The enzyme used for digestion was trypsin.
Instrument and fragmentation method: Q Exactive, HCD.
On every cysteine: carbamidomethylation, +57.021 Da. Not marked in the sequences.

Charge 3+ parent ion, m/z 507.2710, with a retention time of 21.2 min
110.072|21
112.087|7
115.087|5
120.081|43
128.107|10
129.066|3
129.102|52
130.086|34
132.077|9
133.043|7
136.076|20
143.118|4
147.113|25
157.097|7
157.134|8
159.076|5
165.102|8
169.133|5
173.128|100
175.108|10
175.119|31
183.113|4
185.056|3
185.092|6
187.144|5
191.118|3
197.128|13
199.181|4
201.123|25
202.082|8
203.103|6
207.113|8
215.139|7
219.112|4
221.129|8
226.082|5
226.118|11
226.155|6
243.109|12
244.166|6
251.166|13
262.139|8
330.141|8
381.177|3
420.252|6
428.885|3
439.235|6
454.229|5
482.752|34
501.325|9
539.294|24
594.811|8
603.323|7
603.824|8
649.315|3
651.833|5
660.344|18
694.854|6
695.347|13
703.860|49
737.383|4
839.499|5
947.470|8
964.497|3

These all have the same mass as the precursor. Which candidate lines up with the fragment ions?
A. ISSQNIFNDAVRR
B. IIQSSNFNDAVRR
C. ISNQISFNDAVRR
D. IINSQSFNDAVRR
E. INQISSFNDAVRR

Pick C, ISNQISFNDAVRR.

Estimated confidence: 0.99
What each peak is: 112.087 is R-NH3 immonium, 120.081 is F immonium, 173.128 is a2+, 175.119 is y1+, 183.113 is b2-H2O+, 201.123 is b2+, 202.082 is internal SN, 243.109 is internal NQ, 251.166 is y4++, 330.141 is internal SNQ, 439.235 is y7++, 482.752 is y8++, 501.325 is y4+, 539.294 is y9++, 594.811 is y10-NH3++, 603.323 is y10++, 603.824 is y10++ 13C, 651.833 is y11-NH3++, 660.344 is y11++, 694.854 is y12-H2O++, 695.347 is y12-NH3++, 703.860 is y12++, 947.470 is y8-NH3+, 964.497 is y8+